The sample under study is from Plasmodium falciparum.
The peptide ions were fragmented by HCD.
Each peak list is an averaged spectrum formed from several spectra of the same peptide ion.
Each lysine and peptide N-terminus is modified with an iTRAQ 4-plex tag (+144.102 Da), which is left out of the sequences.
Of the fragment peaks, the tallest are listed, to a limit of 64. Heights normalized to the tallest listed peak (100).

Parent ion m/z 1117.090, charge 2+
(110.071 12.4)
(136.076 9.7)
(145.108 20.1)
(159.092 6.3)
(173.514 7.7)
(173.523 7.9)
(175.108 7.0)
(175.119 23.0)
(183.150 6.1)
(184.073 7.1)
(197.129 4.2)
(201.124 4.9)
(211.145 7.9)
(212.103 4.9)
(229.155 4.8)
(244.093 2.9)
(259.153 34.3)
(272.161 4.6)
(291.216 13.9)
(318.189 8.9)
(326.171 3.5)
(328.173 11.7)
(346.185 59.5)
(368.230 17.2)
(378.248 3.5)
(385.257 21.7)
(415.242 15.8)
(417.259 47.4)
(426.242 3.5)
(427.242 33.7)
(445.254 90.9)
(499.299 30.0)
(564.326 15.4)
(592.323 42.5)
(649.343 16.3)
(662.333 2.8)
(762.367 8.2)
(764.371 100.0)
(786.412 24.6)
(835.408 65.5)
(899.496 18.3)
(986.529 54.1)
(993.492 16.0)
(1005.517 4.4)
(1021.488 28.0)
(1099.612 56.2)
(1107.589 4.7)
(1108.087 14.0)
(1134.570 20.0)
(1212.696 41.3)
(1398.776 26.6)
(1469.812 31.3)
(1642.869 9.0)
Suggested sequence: NSVFGDAWLLSLTGENPLR
ID confidence: near certain
Runners-up: none found
Mods: only the fixed ones
Matched intensity: 89%
Bonds covered: 15 of 18
Labelled peaks:
145.108 → cleaved tag
159.092 → W immonium
175.119 → y1
183.150 → int. PL-CO
201.124 → int. LS
211.145 → int. PL
212.103 → int. NP
244.093 → int. EN
259.153 → b1
272.161 → int. LTG
318.189 → a2
328.173 → b2-H2O
346.185 → b2
368.230 → y3-NH3
385.257 → y3
417.259 → a3
427.242 → b3-H2O
445.254 → b3
499.299 → y4
564.326 → a4
592.323 → b4
649.343 → b5
764.371 → b6
786.412 → y7
835.408 → b7
899.496 → y8
986.529 → y9
993.492 → a8
1021.488 → b8
1099.612 → y10
1108.087 → prec-H2O++
1134.570 → b9
1212.696 → y11
1398.776 → y12
1469.812 → y13